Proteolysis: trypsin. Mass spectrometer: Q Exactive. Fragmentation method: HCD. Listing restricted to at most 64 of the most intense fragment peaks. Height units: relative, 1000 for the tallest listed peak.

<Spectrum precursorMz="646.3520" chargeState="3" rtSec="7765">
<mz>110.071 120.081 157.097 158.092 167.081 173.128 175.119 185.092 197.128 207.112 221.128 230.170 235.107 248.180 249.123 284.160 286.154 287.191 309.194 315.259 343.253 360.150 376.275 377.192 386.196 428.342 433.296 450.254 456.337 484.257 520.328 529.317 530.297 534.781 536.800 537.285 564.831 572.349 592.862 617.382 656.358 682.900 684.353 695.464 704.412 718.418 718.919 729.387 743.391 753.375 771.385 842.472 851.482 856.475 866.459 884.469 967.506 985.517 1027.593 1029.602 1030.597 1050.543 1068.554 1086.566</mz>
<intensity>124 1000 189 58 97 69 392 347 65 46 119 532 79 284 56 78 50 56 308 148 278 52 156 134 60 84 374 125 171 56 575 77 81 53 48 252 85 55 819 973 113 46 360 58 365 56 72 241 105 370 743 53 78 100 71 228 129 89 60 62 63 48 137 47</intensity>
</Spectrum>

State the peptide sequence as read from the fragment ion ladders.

The neutral mass of the precursor (m/z 646.3520, 3+) is 1936.034 Da.

The y ions, taken from the C-terminus, build up from water plus a proton (19.018):
y1 376.275: +357.257 = K(+229.16)
y2 433.296: +57.021 = G
y3 520.328: +87.032 = S
y4 617.382: +97.054 = P
y5 704.412: +87.030 = S
y6 851.482: +147.070 = F
Gap from the last y ion to MH+: 1085.56 = a gap, not read here

b series | from N-terminus | start H+ (1.007):
b1 287.191: +286.184 = G with the terminal +229.16
b2 450.254: +163.063 = Y
b3 537.285: +87.031 = S
b4 684.353: +147.068 = F
b5 771.385: +87.032 = S
b6 884.469: +113.084 = L/I
b7 985.517: +101.048 = T
b8 1086.566: +101.049 = T

For the matched peptide, (tmt)-GYSFSLTTFSPSGK(tmt), the calculated mass is 1936.035 Da. The mass differences alone cannot distinguish L from I.

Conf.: confident, 99%
Fragment annotation:
376.275: y1
433.296: y2
520.328: y3
617.382: y4
309.194: y4 2+
704.412: y5
851.482: y6
287.191: b1
450.254: b2
537.285: b3
684.353: b4
771.385: b5
884.469: b6
985.517: b7
1086.566: b8
753.375: b5-H2O
866.459: b6-H2O
967.506: b7-H2O
1068.554: b8-H2O
656.358: a4
743.391: a5
856.475: a6
157.097: int SP-CO
167.081: int SP-H2O
185.092: int SP
207.112: int SF-CO
221.128: int TF-CO
235.107: int SF
249.123: int TF
120.081: F immonium
230.170: tag ion